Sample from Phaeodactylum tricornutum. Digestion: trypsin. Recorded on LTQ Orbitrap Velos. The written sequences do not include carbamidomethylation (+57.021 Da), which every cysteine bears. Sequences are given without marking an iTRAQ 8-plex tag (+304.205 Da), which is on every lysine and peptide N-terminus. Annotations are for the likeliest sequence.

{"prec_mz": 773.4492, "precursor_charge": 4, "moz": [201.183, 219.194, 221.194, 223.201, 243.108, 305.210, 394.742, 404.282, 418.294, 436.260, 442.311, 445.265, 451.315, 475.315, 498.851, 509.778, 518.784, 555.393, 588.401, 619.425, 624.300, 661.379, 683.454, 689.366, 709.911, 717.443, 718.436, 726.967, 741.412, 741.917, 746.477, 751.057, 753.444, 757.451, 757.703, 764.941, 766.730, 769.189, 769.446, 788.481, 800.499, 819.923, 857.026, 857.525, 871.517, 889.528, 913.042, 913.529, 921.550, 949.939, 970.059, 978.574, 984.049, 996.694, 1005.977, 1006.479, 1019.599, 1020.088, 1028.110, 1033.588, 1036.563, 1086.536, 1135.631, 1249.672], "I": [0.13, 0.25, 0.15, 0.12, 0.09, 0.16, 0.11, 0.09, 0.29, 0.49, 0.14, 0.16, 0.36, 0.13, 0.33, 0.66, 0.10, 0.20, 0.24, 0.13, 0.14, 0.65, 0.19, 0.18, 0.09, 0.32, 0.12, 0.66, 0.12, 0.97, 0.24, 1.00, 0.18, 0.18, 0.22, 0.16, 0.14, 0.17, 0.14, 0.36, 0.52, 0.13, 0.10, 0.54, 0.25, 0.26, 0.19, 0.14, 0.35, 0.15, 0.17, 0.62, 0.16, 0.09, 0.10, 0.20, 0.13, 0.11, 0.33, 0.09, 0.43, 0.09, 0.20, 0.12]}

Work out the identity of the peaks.
int. NQ = 243.108, whole tag = 305.210, b_1 = 418.294, y_2(2+) = 442.311, y_1 = 451.315, b_2 = 475.315, y_3(2+) = 498.851, y_4(2+) = 555.393, b_3 = 588.401, y_5(2+) = 619.425, y_6(2+) = 683.454, b_4 = 717.443, y_7(2+) = 726.967, precursor-CH4SO(4+) = 757.451, precursor-CH4SO(4+) iso1 = 757.703, precursor-NH3(4+) = 769.189, precursor-NH3(4+) iso1 = 769.446, b_5 = 788.481, y_8(2+) = 800.499, y_9(2+) = 857.525, b_6-H2O = 871.517, b_6 = 889.528, y_10-NH3(2+) = 913.042, y_10(2+) = 921.550, y_11-NH3(2+) = 970.059, y_11(2+) = 978.574, y_3 = 996.694, y_12-NH3(2+) = 1019.599, y_12(2+) = 1028.110, b_7 = 1036.563, b_8 = 1135.631, b_9 = 1249.672

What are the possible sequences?
1. LGLEATM(ox)VNQNFSQQILKK (confident, 99%)

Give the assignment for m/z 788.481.
m/z 788.481 is labelled b_5, which refers to the first 5 residues (LGLEA), charge 1+.